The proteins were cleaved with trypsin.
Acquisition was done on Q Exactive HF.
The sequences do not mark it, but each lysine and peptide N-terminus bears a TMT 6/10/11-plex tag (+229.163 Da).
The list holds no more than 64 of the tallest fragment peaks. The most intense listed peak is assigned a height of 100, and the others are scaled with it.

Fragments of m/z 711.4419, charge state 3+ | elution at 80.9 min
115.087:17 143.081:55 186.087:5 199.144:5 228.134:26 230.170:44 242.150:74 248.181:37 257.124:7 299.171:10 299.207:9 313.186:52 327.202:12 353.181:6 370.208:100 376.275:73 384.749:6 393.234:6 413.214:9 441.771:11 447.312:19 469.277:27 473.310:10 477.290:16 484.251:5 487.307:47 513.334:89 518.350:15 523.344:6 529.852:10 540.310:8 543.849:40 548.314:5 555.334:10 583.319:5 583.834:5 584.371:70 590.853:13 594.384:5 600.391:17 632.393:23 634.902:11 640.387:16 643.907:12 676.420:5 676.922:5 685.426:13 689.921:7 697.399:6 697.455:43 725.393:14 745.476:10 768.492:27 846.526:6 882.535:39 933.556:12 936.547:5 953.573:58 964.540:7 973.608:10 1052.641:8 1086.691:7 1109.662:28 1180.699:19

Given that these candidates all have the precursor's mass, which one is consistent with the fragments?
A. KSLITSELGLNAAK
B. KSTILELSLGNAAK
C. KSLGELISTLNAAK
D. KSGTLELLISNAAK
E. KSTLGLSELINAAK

C, that is, KSLGELISTLNAAK. Matched b and y fragment ions: 5 for A, 4 for B, 13 for C, 7 for D and 8 for E.

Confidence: 99%
Assigned peaks:
y1 376.275
y2 447.312
y3 518.350
y4 632.393
y5 745.476
y6 846.526
y7 933.556
b5 973.608
b5²⁺ 487.307
b6 1086.691
b6²⁺ 543.849
b7²⁺ 600.391
b8²⁺ 643.907
b8-H2O²⁺ 634.902
b9-H2O²⁺ 685.426
int(NAA) 257.124
int(LNA) 299.171
int(LNAA) 370.208
cleaved tag 230.170